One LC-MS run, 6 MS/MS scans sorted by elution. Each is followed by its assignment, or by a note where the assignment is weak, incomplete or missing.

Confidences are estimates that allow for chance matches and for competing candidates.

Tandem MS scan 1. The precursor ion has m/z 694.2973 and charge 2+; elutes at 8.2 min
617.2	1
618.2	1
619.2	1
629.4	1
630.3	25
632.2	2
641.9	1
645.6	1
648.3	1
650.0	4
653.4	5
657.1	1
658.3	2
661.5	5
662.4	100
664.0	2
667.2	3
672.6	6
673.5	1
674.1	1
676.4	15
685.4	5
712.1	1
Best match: [TMT6plex]-GEEENM[Oxidation]M[Oxidation]MR, 25% or [TMT6plex]-GEEENM[Oxidation]MM[Oxidation]R, 20% or [TMT6plex]-GEEENMM[Oxidation]M[Oxidation]R, 15% or another sequence or form, 40%
Too few site-determining ions to place the modification firmly.
Assignments under the best match: {"685.4": "precursor-H2O++"}

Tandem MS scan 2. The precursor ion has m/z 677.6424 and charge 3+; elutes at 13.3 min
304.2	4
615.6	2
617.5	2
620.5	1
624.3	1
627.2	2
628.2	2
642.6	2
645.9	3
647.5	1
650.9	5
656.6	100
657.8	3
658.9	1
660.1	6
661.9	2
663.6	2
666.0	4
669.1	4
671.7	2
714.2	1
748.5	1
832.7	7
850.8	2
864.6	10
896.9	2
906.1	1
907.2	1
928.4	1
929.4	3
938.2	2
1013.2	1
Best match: [TMT6plex]-EQQVYC[Carbamidomethyl]EEM[Oxidation]REER, 90%
Assignments: {"304.2": "y2", "615.6": "b3", "864.6": "b11++", "671.7": "precursor-H2O+++"}

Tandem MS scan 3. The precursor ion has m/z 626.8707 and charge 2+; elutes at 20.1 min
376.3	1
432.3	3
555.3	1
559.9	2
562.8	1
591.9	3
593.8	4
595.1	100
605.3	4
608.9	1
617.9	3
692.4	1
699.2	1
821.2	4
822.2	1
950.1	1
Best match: [TMT6plex]-M[Oxidation]LASTQK[TMT6plex], 90%
Assignments: {"376.3": "y1", "605.3": "y3", "617.9": "precursor-H2O++"}

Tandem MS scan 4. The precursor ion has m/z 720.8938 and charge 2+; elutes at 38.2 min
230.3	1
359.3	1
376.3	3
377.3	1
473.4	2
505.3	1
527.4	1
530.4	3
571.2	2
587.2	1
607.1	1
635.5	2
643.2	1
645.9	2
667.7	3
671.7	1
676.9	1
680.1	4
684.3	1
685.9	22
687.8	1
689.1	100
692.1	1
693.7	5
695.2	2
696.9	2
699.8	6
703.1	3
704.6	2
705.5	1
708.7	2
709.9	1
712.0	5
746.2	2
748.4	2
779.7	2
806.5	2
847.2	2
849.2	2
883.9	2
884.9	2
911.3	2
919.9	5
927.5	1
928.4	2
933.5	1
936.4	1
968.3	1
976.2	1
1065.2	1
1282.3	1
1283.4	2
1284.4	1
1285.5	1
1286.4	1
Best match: [TMT6plex]-EM[Oxidation]ELYGPK[TMT6plex], 90%
Assignments: {"376.3": "y1", "473.4": "y2", "530.4": "y3", "693.7": "y4", "806.5": "y5", "911.3": "b5", "712.0": "precursor-H2O++"}

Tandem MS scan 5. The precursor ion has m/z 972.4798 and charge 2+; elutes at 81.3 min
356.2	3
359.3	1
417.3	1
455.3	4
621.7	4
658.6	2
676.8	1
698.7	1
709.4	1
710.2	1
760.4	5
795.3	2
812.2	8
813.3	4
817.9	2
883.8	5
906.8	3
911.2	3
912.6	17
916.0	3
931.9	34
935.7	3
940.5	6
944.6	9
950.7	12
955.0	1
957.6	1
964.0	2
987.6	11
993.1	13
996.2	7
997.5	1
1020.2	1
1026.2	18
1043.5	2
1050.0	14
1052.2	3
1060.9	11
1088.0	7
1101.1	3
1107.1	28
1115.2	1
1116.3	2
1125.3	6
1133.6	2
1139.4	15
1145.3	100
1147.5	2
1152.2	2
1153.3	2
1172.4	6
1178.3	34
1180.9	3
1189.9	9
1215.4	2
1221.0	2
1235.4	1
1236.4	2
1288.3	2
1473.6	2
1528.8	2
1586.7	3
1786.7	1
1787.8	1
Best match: [TMT6plex]-ELGQGSFGMVYEGNAR, 90%
Assignments: {"417.3": "y4", "709.4": "y6", "1125.3": "y10-H2O", "455.3": "b2-NH3", "987.6": "b8-H2O"}

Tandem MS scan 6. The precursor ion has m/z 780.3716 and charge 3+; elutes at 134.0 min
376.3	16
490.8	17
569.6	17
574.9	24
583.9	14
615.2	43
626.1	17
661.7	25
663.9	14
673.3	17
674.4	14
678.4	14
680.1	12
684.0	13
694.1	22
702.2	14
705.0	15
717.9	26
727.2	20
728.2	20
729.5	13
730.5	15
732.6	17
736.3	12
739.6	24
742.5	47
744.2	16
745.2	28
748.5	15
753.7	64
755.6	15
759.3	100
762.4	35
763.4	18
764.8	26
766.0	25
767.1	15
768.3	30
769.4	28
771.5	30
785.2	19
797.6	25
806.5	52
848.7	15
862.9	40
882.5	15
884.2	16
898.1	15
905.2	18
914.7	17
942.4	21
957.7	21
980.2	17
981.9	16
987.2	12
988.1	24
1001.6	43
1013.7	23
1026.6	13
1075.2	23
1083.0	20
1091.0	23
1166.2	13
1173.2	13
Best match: [TMT6plex]-LM[Oxidation]STSNTWC[Carbamidomethyl]DLGINYYR, 90%
Assignments: {"615.2": "y4", "728.2": "y5", "785.2": "y6", "1013.7": "y8", "678.4": "b4", "583.9": "b8++", "663.9": "b9++", "806.5": "b12++", "862.9": "b13++", "1001.6": "b15++", "1083.0": "b16++"}

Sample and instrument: The biological source of the sample is Homo sapiens. The digestion used trypsin. Fragmentation: CID; instrument: Orbitrap Fusion. Fragment tolerance: 0.5 m/z.